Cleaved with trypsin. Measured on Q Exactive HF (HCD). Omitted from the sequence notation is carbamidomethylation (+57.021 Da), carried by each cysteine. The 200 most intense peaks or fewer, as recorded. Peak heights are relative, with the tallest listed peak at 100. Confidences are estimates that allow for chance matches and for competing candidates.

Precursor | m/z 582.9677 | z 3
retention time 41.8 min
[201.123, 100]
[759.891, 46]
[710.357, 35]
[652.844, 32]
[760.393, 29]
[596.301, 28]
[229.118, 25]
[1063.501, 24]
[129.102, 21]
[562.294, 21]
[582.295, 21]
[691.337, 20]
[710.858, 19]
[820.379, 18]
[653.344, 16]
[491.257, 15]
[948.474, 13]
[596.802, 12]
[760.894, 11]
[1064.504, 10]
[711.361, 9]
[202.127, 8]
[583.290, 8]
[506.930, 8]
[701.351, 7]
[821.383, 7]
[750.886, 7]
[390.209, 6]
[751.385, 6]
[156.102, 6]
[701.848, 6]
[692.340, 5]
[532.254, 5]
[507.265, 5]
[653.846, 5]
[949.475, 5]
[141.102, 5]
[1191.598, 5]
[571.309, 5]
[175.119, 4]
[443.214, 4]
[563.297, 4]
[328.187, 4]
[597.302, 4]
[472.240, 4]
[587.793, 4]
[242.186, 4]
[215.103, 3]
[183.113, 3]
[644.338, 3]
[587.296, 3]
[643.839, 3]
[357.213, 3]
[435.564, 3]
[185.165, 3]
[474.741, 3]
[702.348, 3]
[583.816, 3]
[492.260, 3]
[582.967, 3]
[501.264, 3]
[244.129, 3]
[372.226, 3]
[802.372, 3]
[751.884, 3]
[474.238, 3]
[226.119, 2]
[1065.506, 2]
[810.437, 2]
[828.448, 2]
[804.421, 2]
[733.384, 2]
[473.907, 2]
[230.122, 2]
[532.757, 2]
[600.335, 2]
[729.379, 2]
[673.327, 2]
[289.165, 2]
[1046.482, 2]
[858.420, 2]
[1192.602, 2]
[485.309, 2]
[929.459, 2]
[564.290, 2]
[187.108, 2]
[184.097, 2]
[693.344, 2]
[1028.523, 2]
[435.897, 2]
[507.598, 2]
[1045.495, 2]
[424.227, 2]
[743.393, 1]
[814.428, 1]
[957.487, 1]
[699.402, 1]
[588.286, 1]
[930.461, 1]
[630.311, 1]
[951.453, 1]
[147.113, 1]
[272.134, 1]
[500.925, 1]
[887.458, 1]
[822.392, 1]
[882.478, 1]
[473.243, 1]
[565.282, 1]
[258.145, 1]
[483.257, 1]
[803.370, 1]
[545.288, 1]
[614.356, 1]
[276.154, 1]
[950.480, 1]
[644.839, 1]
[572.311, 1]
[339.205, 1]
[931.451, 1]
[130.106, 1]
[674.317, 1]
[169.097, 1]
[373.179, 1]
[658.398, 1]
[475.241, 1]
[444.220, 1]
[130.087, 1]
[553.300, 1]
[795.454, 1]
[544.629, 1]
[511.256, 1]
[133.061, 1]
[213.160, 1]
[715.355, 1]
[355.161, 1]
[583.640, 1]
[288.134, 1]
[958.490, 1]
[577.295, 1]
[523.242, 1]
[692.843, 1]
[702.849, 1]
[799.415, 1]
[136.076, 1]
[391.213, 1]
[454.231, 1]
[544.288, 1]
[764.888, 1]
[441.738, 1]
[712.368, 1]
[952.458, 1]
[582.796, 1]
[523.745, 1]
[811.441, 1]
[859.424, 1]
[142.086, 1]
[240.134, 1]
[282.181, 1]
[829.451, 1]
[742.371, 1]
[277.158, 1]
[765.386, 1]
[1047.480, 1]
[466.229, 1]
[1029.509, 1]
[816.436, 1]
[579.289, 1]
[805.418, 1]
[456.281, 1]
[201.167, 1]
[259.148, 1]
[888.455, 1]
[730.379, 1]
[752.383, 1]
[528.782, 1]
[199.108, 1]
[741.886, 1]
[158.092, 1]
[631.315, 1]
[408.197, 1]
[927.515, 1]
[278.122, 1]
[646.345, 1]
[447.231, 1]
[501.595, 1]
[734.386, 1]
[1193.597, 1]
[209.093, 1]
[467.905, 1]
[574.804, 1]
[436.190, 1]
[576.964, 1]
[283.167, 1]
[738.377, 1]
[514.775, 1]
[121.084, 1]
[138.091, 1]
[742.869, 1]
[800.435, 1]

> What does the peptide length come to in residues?
A total of 15 residues.

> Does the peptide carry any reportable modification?
No reportable modification.

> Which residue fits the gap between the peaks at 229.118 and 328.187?
The separation is 99.069, consistent with valine (V) at residue mass 99.068.

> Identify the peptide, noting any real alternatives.
DIVDIKDKEEATTNR
Chance of being right: 0.99
Other possibilities: none found

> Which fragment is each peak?
y1 175.119, y2 289.165, y3 390.209, y4 491.257, y5 562.294, y6 691.337, y7 820.379, y8 948.474, y8²⁺ 474.741, y9 1063.501, y9²⁺ 532.254, y10 1191.598, y10²⁺ 596.301, y11²⁺ 652.844, y12²⁺ 710.357, y12³⁺ 473.907, y13²⁺ 759.891, y13³⁺ 506.930, y14²⁺ 816.436, b2 229.118, b3 328.187, b4 443.214, b7 799.415, b8 927.515, b9²⁺ 528.782, y1-NH3 158.092, y2-NH3 272.134, y3-NH3 373.179, y4-H2O 473.243, y5-H2O 544.288, y6-H2O 673.327, y6-NH3 674.317, y7-H2O 802.372, y8-NH3 931.451, y8-NH3²⁺ 466.229, y9-H2O 1045.495, y9-NH3 1046.482, y10-H2O²⁺ 587.296, y10-NH3²⁺ 587.793, y11-H2O²⁺ 643.839, y12-H2O²⁺ 701.351, y13-H2O²⁺ 750.886, a2 201.123, prec-H2O³⁺ 576.964, prec-NH3³⁺ 577.295, prec³⁺ 582.967, int(IV-CO) 185.165, int(VD-CO) 187.108, int(IV) 213.160, int(VD) 215.103, int(KE-H2O) 240.134, int(IK) 242.186, int(KD) 244.129, int(KE) 258.145, int(DIK) 357.213, int(KDK) 372.226, int(VDIK) 456.281, int(DIKD) 472.240, int(IKDK) 485.309, int(KDKE) 501.264, a2 iso1 202.127, b2 iso1 230.122, y3 iso1 391.213, b4 iso1 444.220, y12³⁺ iso1 474.238, y8²⁺ iso1 475.241, y4 iso1 492.260, y13³⁺ iso1 507.265, y13³⁺ iso2 507.598, y9²⁺ iso1 532.757, y5 iso1 563.297, y10²⁺ iso1 596.802, y10²⁺ iso2 597.302, y11-H2O²⁺ iso1 644.338, y11-H2O²⁺ iso2 644.839, y11²⁺ iso1 653.344, y11²⁺ iso2 653.846, y6 iso1 692.340, y6 iso2 693.344, y12-H2O²⁺ iso1 701.848, y12-H2O²⁺ iso2 702.348, y12-H2O²⁺ iso3 702.849, y12²⁺ iso1 710.858, y12²⁺ iso2 711.361, y13-H2O²⁺ iso1 751.385, y13-H2O²⁺ iso2 751.884, y13-H2O²⁺ iso3 752.383, y13²⁺ iso1 760.393, y13²⁺ iso2 760.894, y7-H2O iso1 803.370, y7 iso1 821.383, y7 iso2 822.392, y8 iso1 949.475, y8 iso2 950.480, y9-NH3 iso1 1047.480, y9 iso1 1064.504, y9 iso2 1065.506, y10 iso1 1192.602, y10 iso2 1193.597